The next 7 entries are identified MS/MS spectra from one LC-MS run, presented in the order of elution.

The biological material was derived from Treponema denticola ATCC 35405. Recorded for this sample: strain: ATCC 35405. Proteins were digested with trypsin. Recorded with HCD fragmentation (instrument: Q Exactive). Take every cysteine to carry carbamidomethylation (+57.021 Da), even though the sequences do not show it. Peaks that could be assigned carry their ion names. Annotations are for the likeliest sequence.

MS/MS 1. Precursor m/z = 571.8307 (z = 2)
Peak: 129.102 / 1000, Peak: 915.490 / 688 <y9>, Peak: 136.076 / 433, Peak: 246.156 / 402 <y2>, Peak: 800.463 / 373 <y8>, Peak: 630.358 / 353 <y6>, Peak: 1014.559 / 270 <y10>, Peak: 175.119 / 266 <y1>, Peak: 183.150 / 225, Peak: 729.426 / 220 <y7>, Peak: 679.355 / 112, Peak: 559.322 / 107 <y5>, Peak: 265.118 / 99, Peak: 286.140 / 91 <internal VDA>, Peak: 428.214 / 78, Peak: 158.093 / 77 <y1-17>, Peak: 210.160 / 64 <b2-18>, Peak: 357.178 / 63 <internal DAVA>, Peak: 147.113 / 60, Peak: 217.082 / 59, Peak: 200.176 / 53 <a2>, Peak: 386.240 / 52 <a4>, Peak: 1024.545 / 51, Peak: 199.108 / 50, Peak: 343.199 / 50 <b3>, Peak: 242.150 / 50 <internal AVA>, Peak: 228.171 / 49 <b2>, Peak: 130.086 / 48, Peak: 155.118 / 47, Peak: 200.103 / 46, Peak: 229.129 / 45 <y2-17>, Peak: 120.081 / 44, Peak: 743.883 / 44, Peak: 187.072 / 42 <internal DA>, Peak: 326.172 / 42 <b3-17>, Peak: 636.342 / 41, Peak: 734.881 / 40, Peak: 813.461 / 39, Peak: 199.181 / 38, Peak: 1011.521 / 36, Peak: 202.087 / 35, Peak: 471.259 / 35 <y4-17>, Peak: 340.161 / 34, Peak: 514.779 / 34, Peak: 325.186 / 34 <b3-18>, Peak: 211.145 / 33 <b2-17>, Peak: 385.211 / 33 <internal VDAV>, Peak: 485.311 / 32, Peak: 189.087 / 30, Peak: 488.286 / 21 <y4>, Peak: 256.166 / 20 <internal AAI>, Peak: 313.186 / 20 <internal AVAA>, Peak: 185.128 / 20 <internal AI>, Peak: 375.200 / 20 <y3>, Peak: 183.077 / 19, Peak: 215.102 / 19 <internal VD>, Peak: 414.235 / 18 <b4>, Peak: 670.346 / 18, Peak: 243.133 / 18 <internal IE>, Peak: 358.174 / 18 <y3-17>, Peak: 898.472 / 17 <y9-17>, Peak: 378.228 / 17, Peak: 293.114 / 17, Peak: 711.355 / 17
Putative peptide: KVDAVAAIEAR (secure)
Calculated monoisotopic mass: 1141.6455 Da
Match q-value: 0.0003
Organism: Treponema denticola

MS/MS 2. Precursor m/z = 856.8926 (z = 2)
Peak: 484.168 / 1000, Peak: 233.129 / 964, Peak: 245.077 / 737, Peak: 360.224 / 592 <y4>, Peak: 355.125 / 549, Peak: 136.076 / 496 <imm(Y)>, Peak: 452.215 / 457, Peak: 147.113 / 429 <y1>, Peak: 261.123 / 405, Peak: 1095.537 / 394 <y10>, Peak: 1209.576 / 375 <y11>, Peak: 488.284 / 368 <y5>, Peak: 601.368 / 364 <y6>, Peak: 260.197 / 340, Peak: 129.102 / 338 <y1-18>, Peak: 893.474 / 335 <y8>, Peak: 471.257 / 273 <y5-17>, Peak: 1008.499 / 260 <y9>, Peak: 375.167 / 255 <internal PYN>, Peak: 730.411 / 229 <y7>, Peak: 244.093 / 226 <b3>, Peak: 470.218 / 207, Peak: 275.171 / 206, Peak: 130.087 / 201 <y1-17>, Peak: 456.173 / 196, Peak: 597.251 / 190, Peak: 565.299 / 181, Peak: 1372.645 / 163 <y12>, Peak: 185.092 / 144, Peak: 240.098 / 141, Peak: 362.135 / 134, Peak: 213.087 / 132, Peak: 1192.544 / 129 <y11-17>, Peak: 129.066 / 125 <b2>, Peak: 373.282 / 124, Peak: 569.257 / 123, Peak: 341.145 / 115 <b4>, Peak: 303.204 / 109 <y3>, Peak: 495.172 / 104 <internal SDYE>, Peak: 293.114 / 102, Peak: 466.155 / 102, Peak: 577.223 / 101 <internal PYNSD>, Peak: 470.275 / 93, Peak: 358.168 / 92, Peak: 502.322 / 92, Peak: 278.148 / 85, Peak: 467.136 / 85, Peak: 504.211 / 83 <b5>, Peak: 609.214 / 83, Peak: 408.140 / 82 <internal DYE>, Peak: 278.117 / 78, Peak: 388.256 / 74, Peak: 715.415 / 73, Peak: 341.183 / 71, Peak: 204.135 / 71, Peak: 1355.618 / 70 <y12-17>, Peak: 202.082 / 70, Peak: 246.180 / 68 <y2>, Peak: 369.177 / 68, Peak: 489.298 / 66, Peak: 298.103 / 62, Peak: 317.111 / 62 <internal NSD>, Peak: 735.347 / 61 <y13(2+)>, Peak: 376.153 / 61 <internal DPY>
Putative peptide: AGDPYNSDYEIQGGVK (secure)
Calculated monoisotopic mass: 1711.7689 Da
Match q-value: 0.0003
Organism: Treponema denticola

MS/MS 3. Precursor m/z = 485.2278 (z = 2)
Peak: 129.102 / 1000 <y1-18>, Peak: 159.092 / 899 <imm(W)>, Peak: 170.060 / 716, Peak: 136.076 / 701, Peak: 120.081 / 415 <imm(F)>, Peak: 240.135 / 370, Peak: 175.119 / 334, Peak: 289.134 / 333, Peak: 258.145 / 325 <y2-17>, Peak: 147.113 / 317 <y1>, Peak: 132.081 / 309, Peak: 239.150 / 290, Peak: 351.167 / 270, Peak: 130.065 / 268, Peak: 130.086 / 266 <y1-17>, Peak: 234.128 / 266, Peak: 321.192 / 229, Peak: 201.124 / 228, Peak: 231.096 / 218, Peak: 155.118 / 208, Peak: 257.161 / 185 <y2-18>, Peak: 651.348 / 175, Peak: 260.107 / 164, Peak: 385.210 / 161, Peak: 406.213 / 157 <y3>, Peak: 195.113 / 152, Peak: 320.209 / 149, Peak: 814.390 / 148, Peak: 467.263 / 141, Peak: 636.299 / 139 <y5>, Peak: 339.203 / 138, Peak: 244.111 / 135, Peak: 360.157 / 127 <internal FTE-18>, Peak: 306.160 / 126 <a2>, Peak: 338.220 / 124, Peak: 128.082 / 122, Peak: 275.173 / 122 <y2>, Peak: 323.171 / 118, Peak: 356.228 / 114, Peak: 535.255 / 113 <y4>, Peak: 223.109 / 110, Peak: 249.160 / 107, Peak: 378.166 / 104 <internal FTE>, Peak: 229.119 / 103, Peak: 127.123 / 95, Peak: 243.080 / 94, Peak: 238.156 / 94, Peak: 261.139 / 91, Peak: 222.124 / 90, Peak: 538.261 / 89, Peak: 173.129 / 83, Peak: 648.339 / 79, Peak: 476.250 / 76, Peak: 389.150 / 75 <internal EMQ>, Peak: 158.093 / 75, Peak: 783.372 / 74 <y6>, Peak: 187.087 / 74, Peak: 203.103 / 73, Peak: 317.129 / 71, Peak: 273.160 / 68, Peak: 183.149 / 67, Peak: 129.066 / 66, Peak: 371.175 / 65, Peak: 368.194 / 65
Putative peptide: WFTEMQK (secure)
Calculated monoisotopic mass: 968.4426 Da
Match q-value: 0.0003
Organism: Treponema denticola

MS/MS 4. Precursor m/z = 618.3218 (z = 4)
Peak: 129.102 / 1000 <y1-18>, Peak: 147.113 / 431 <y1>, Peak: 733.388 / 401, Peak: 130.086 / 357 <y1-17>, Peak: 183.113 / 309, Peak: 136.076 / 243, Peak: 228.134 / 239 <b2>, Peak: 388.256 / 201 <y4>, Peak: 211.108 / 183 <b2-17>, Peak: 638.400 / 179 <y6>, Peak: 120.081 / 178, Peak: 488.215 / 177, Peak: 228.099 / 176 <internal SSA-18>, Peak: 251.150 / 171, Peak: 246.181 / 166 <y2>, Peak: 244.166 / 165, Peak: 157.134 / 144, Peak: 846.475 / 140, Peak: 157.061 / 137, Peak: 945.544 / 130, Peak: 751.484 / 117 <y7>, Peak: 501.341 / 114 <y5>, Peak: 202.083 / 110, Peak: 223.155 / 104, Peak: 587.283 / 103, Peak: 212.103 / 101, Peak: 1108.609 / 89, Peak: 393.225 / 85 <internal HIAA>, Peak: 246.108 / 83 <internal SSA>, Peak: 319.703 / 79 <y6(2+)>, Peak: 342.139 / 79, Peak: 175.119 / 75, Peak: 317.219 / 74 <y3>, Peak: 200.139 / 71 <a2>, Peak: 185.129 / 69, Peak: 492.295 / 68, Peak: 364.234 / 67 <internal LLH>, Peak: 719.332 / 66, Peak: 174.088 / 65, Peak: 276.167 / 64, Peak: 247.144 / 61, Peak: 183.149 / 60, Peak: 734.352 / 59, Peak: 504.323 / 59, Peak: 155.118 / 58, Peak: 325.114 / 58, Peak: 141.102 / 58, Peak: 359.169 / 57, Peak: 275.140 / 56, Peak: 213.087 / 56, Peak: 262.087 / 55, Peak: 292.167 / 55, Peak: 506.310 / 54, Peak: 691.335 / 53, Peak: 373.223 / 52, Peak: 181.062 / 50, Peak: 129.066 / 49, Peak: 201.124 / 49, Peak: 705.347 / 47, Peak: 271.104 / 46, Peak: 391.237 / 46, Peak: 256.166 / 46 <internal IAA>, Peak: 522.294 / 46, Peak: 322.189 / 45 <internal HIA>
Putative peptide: LNSSAINM(ox)KDEEGNSLLHIAAVK (probable)
Calculated monoisotopic mass: 2469.2533 Da
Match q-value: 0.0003
Organism: Treponema denticola
Likely co-fragmented peptide: KYVLPNFEVK (2+, m/z 618.85): 292.167 -> b2; 391.237 -> b3; 504.323 -> b4; 522.294 -> y4; 733.388 -> y6; 846.475 -> y7; 945.544 -> y8; 1108.609 -> y9

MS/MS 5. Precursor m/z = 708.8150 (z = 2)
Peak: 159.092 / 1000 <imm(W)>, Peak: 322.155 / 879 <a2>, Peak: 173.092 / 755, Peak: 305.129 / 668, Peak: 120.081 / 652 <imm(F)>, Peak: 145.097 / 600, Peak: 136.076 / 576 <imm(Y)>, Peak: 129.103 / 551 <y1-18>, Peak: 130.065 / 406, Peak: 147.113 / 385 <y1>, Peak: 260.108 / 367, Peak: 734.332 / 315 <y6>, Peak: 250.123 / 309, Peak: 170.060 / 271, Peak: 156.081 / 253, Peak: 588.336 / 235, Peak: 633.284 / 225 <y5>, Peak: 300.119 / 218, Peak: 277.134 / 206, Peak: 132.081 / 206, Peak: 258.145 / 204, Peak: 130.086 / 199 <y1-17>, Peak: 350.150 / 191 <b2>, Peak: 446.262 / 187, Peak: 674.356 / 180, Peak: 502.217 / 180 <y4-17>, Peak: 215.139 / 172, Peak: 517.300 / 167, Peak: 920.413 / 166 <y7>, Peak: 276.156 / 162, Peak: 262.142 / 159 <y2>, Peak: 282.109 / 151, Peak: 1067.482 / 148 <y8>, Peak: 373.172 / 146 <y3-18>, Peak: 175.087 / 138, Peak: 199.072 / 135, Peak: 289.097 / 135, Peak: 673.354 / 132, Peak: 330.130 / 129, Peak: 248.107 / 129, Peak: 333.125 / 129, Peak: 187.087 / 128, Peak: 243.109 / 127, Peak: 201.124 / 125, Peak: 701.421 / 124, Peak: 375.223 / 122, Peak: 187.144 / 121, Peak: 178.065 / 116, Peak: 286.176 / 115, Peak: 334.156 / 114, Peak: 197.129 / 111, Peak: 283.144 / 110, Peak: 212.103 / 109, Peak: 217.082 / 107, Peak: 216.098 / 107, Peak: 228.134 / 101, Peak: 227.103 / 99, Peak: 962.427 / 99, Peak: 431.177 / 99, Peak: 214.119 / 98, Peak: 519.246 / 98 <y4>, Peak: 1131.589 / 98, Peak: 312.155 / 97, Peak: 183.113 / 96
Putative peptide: WYFWTNQEDK (secure)
Calculated monoisotopic mass: 1415.6146 Da
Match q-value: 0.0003
Organism: Treponema denticola

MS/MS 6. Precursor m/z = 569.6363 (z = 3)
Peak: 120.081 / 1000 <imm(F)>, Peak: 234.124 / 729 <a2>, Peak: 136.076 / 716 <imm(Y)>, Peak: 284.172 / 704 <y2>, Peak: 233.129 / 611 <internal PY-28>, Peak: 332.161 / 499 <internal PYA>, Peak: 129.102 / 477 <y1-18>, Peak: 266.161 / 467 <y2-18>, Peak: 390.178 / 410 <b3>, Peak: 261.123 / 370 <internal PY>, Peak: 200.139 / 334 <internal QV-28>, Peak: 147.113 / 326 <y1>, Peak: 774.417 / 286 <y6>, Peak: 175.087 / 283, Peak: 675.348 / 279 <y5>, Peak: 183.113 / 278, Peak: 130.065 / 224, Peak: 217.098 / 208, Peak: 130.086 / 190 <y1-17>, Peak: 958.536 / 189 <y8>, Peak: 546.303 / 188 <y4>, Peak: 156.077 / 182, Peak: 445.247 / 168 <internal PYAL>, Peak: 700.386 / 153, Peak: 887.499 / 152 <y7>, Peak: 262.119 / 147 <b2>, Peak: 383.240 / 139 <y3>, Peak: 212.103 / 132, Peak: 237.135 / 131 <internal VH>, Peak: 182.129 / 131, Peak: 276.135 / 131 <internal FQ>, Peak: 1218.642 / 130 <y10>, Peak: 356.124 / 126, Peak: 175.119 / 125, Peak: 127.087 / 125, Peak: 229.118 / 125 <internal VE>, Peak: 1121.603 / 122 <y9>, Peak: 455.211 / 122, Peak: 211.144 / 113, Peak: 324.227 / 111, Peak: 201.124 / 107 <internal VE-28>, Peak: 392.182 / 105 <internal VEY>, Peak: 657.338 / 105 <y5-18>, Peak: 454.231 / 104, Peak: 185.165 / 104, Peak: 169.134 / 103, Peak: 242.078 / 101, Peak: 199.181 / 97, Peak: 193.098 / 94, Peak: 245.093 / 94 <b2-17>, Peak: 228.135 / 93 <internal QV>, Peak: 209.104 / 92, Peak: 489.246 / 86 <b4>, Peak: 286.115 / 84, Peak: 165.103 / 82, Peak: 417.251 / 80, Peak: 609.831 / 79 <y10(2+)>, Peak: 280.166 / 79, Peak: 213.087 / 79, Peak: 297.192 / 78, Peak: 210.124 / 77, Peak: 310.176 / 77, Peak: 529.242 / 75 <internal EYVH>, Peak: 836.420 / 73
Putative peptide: NFQVPYALVEYVHK (secure)
Calculated monoisotopic mass: 1705.8828 Da
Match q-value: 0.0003
Organism: Treponema denticola

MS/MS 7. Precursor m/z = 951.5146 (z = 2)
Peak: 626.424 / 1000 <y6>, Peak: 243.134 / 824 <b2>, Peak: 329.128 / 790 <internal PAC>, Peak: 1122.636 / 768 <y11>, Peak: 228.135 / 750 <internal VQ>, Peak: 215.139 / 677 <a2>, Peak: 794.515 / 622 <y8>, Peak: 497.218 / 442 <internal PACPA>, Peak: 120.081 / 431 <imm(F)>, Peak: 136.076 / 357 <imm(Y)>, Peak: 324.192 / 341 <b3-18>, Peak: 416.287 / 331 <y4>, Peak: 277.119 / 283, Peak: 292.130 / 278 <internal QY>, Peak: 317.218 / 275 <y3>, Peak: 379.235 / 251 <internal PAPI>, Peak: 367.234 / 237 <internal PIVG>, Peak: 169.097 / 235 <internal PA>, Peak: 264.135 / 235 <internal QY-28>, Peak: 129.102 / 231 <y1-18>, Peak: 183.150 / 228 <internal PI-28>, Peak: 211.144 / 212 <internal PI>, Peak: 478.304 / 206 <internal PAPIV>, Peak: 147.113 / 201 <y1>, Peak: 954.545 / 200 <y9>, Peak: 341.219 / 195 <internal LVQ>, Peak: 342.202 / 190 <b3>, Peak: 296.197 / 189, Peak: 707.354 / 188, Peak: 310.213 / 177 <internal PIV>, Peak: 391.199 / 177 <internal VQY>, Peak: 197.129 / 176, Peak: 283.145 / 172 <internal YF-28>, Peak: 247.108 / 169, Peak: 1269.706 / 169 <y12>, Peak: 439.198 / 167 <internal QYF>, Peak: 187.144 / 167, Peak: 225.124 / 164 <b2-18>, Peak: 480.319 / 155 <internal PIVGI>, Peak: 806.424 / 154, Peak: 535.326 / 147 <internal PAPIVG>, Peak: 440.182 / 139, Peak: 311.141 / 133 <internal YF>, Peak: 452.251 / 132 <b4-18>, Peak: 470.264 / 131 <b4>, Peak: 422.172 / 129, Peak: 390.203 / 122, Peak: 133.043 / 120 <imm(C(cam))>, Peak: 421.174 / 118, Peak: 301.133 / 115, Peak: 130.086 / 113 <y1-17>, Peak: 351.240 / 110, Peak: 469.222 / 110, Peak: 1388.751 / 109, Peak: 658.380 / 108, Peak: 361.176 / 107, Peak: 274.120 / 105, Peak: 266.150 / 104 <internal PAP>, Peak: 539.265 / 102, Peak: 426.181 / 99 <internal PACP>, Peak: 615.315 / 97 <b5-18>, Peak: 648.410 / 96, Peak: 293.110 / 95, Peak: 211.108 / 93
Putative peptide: ELVQYFPACPAPIVGIK (secure)
Calculated monoisotopic mass: 1901.0121 Da
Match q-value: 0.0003
Organism: Treponema denticola